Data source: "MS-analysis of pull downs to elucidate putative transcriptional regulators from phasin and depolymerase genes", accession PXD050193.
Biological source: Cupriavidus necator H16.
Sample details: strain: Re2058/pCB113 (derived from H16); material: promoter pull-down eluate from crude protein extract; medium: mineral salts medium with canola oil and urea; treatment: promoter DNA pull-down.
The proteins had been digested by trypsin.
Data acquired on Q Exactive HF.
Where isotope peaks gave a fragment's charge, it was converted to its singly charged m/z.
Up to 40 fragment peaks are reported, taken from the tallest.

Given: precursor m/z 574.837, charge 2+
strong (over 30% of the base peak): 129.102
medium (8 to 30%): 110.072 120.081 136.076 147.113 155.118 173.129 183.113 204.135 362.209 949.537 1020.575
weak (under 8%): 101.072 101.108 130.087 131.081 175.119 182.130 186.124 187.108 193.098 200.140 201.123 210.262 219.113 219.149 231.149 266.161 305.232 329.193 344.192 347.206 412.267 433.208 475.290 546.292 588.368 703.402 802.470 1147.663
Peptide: KAFVDLLGTGK (confidence 0.99)
Molecular formula: C53H89N13O15; Calculated monoisotopic mass: 1147.6601 Da; Measured neutral mass: 1147.659 Da; Order not fixed by the main ion series: G8-T9
Fragment ions:
mz,ion
129.102,y1-H2O
120.081,imm(F)
204.135,y2
949.537,y9
362.209,y4
1020.575,y10
147.113,y1
183.113,b2-NH3
703.402,y7
130.087,y1-NH3
200.140,b2
101.108,a1
802.470,y8
182.130,b2-H2O
475.290,y5
588.368,y6
186.124,y2-H2O
187.108,y2-NH3
219.113,AF internal
344.192,y4-H2O
329.193,b3-H2O
347.206,b3
433.208,AFVD internal